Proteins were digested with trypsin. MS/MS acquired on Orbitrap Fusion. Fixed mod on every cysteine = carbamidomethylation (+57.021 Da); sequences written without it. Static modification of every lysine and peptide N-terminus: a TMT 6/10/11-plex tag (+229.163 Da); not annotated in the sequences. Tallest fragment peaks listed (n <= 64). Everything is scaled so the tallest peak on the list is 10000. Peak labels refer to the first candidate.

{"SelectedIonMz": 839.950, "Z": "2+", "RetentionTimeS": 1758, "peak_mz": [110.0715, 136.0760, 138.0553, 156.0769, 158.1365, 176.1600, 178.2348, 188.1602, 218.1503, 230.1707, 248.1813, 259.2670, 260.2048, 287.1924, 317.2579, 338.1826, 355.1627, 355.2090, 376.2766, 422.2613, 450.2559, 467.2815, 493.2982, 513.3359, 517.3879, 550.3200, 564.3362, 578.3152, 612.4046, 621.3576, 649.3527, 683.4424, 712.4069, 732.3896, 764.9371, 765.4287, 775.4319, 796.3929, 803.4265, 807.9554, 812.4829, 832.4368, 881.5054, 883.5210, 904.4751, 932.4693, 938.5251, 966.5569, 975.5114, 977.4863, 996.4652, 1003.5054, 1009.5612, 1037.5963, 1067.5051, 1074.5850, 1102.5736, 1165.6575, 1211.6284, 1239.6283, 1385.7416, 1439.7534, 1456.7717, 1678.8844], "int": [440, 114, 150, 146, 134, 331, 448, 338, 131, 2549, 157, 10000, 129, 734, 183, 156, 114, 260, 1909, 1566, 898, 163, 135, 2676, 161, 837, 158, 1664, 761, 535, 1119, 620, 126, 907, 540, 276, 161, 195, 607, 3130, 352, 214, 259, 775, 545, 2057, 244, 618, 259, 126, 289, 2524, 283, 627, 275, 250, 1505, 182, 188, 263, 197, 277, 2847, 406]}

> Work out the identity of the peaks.
m/z 376.2766: y1
m/z 513.3359: y2
m/z 612.4046: y3
m/z 683.4424: y4
m/z 812.4829: y5
m/z 883.5210: y6
m/z 287.1924: b1
m/z 450.2559: b2
m/z 578.3152: b3
m/z 649.3527: b4
m/z 796.3929: b5
m/z 996.4652: b7
m/z 1067.5051: b8
m/z 966.5569: y7-64
m/z 1037.5963: y8-64
m/z 1165.6575: y9-64
m/z 732.3896: b5-64
m/z 803.4265: b6-64
m/z 932.4693: b7-64
m/z 1003.5054: b8-64
m/z 1102.5736: b9-64
m/z 1239.6283: b10-64
m/z 422.2613: a2
m/z 550.3200: a3
m/z 621.3576: a4
m/z 807.9554: p-64(2+)
m/z 110.0715: imm H
m/z 136.0760: imm Y
m/z 230.1707: whole tag

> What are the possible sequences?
{"GYQAM[Oxidation]AEAVHK": "99%"}